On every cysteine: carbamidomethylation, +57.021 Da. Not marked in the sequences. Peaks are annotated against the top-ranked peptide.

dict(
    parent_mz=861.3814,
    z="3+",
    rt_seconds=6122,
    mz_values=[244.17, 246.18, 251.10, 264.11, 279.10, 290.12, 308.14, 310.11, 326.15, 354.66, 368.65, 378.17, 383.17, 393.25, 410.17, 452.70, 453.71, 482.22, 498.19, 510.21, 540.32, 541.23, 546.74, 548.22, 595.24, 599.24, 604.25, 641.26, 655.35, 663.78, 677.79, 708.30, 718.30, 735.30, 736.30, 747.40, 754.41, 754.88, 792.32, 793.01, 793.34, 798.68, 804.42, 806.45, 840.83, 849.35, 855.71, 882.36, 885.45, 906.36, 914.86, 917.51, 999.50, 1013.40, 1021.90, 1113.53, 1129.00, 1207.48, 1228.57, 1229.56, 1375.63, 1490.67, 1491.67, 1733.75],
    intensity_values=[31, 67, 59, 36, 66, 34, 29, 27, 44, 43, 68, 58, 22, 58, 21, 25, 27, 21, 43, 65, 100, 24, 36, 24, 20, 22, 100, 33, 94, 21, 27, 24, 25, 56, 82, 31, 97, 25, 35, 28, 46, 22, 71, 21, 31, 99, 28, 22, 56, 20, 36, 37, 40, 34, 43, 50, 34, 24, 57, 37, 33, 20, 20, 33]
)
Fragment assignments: y2 +VK at 246.18, y3 +F at 393.25, y4 +F at 540.32, y5 +D at 655.35, y6 +V at 754.41, y7 +M at 885.45, y8 +N at 999.50, y9 +N at 1113.53, y10 +D at 1228.57, y11 +F at 1375.63, y12 +D at 1490.67, y15 +GGE at 1733.75, y20^2 at 1129.00, y21^3 +H at 798.68, b3 +STH at 326.15, b4 +G at 383.17, b5 +D at 498.19, b6 +T at 599.24, b7 +H at 736.30, b7^2 at 368.65, b9^2 +LG at 453.71, b10^2 +G at 482.22, b11^2 +E at 546.74, b12^2 +D at 604.25, b13^2 +F at 677.79, b14^2 +D at 735.30, b15^2 +N at 792.32, b17^2 +NM at 914.86, b3-H2O at 308.14, b7-H2O at 718.30, b12-H2O^2 at 595.24, b16-NH3^2 at 840.83, b19-NH3^2 at 1013.40, a7 at 708.30, p-NH3^3 at 855.71, internal HGD at 310.11, internal DFF at 410.17, y12+i at 1491.67
Sequences that fit:
1. STHGDTHLGGEDFDNNMVDFFVK (99%)
PTMs: none | Formula: C112H160N30O39S | Mass error: +1.7 ppm | Backbone bonds with an ion: 20 of 22 | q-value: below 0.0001 | Precursor neutral mass: 2581.122 Da | Order not shown by the fragments: S1-T2, V22-K23
Likely co-fragmented peptide: DYVYVSQDPKDQLLLGPAYATPK (3+), giving y2 at 244.17, b2 at 279.10, b3 at 378.17, b4 at 541.23, y7 at 747.40, y8 at 804.42, y9 at 917.51

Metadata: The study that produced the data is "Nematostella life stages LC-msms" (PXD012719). The sample is from Nematostella vectensis. The proteins underwent trypsin digestion. Measured on Q Exactive (HCD).